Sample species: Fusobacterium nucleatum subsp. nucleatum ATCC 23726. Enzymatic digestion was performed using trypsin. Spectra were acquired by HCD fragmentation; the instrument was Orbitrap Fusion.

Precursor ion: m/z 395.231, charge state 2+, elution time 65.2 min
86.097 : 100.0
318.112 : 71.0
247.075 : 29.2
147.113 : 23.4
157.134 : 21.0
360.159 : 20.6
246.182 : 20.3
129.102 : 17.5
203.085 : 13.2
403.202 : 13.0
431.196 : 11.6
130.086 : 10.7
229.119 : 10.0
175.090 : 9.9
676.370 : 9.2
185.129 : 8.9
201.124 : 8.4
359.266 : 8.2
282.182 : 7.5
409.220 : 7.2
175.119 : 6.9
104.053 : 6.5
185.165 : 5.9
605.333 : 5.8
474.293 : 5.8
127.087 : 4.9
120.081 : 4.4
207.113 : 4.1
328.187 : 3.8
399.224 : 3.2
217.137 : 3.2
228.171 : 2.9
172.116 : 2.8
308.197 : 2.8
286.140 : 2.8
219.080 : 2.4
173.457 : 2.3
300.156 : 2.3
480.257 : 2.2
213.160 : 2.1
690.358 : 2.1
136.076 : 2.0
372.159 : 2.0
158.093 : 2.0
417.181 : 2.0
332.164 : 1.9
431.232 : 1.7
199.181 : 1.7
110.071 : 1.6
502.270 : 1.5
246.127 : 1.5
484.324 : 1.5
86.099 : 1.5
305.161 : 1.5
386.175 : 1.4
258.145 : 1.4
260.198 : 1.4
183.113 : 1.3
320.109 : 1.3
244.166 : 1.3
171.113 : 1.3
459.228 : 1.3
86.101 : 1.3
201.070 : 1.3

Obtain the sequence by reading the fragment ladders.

Precursor m/z 395.231, charge 2+, neutral mass 788.447 Da.

y ions: C-terminus first, starting mass water plus a proton (19.018):
y1 147.113: +128.095 = K
y2 246.182: +99.069 = V
y3 359.266: +113.084 = L/I
y4 474.293: +115.027 = D
y5 605.333: +131.040 = M
y6 676.370: +71.037 = A
What remains between the final y ion and the whole peptide (MH+)? 113.08 = L/I

With a proton (1.007) as the starting point, the b ladder from the N-terminus reads:
b2 185.129: +184.122 = possibly A + L/I (order not shown)
b4 431.196: +246.067 = possibly D + M (order not shown)
Taking water and the last b ion from MH+ leaves 340.25 = a gap of unknown composition

Answer: the peptide is IAMDLVK, with calculated mass 788.447 Da. The mass differences alone cannot distinguish L from I.

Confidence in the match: 99%
Peak assignments:
86.097  immonium L/I
318.112  AMD internal
247.075  MD internal
147.113  y1
157.134  a2
360.159  MDL internal
246.182  y2
129.102  y1-H2O
203.085  AM internal
403.202  a4
431.196  b4
130.086  y1-NH3
229.119  DL internal
175.090  AM-CO internal
676.370  y6
185.129  b2
201.124  DL-CO internal
359.266  y3
104.053  immonium M
185.165  LV-CO internal
605.333  y5
474.293  y4
328.187  DLV internal
228.171  y2-H2O
219.080  MD-CO internal
213.160  LV internal
459.228  MDLV internal